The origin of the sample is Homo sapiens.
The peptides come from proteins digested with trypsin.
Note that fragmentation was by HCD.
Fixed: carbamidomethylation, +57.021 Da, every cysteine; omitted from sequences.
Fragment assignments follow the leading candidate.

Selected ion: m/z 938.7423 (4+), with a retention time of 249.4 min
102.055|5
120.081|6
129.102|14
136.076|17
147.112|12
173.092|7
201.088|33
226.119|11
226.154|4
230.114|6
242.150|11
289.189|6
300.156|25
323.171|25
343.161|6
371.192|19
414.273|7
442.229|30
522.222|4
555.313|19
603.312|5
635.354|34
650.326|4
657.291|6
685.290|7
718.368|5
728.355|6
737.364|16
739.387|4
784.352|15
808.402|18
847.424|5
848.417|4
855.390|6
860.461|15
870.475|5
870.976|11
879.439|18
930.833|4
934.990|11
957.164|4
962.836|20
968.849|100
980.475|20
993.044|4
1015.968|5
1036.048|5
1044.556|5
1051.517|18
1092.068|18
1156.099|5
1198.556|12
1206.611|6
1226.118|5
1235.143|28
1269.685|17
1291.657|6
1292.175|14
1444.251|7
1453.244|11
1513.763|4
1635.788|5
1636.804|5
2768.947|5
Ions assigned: 102.055 (Imm-E), 129.102 (y1-H2O), 136.076 (Imm-Y), 147.112 (y1), 173.092 (a2), 201.088 (b2), 226.119 (internal PQ), 226.154 (internal PK), 230.114 (internal TQ), 242.150 (internal QI), 289.189 (y3), 300.156 (b3), 323.171 (internal PPQ), 371.192 (b4), 442.229 (b5), 555.313 (b6), 635.354 (y12^2+), 718.368 (b7), 847.424 (b8), 870.475 (y16^2+), 870.976 (y16^2+ iso1), 934.990 (y17^2+), 968.849 (y27^3+), 1044.556 (y10), 1092.068 (y20^2+), 1156.099 (y21^2+), 1206.611 (y22^2+), 1226.118 (y23-H2O^2+), 1235.143 (y23^2+), 1269.685 (y12), 1291.657 (y24^2+), 1444.251 (y27-NH3^2+), 1513.763 (y14)
Candidate peptides:
1) AEVAAIYEPPQIGTQNSLELLEDPKAEVVDEIAAK picked at isotope +1 (prob. 0.90)
Modified residues: none
Formula: C166H268N40O58
Calculated mass: 3749.9251 Da
Intensity explained: 65%
Cleavages seen: 19 of 34
From protein: Nuclear protein localization protein 4 homolog (NPLOC4, Q8TAT6)
Residues: 268-302
Protein's organism: Homo sapiens
Observed mass: 3750.940 Da (M+1 peak)
Order taken from the database: A1-E2, P9-Q11, N16-L18, E22-D23, P24-K25, A26-I32